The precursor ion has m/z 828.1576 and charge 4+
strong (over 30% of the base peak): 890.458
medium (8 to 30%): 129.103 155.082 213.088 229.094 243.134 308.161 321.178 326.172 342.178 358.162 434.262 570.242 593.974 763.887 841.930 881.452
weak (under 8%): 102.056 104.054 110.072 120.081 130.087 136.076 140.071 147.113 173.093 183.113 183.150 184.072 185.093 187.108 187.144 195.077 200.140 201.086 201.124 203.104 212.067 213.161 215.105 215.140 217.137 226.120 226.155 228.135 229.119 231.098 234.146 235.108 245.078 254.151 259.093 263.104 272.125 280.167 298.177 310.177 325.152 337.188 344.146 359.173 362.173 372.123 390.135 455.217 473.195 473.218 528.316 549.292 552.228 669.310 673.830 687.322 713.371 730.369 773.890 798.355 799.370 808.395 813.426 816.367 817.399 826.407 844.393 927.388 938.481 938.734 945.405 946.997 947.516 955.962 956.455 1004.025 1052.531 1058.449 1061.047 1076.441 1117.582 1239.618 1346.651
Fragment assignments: {"147.11": "y1+", "234.15": "y2+", "321.18": "y3+", "434.26": "y4+", "549.29": "y5+", "1239.62": "y10+", "763.89": "y13++", "813.43": "y14++", "841.93": "y15++", "890.46": "y16++", "593.97": "y16+++", "947.00": "y17++", "1004.03": "y18++", "1061.05": "y19++", "1117.58": "y20++", "231.10": "b2+", "687.32": "b6+", "816.37": "b7+", "945.41": "b8+", "1076.44": "b9+", "129.10": "y1-H2O+", "130.09": "y1-NH3+", "881.45": "y16-H2O++", "938.48": "y17-NH3++", "1052.53": "y19-NH3++", "213.09": "b2-H2O+", "326.17": "b3-H2O+", "455.22": "b4-H2O+", "570.24": "b5-H2O+", "669.31": "b6-H2O+", "798.36": "b7-H2O+", "927.39": "b8-H2O+", "1058.45": "b9-H2O+", "102.06": "a1+", "203.10": "a2+", "155.08": "internal-PG", "183.11": "internal-VT-H2O", "187.11": "internal-SV", "187.14": "internal-TI-CO", "200.14": "internal-LN-CO", "201.12": "internal-VT", "215.11": "internal-DV", "215.14": "internal-TI", "228.14": "internal-LN", "229.09": "internal-NN", "229.12": "internal-VE", "243.13": "internal-IE", "245.08": "internal-ED", "254.15": "internal-PGV", "259.09": "internal-EE", "342.18": "internal-LNN", "344.15": "internal-EDV", "358.16": "internal-IED", "372.12": "internal-EEM-H2O", "390.14": "internal-EEM", "473.22": "internal-MLNN", "104.05": "Imm-M", "110.07": "Imm-H", "120.08": "Imm-F", "136.08": "Imm-Y"}
Putative peptide: ETIEDVEEMLNNLPGVTSVHSRFYDLSSK
Chance of being right: 99%
Modified residues: none; Calculated mass: 3308.5871 Da; Precursor error: +4.3 ppm; Intensity explained: 76%; Source protein: 26S proteasome non-ATPase regulatory subunit 13 (PSMD13, Q9UNM6); Protein's organism: Homo sapiens

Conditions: Sample origin: Homo sapiens. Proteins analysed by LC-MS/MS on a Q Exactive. Sample conditions: method: Q Exactive, LC-MS/MS. The proteins were cleaved with trypsin. The spectra were recorded with HCD fragmentation.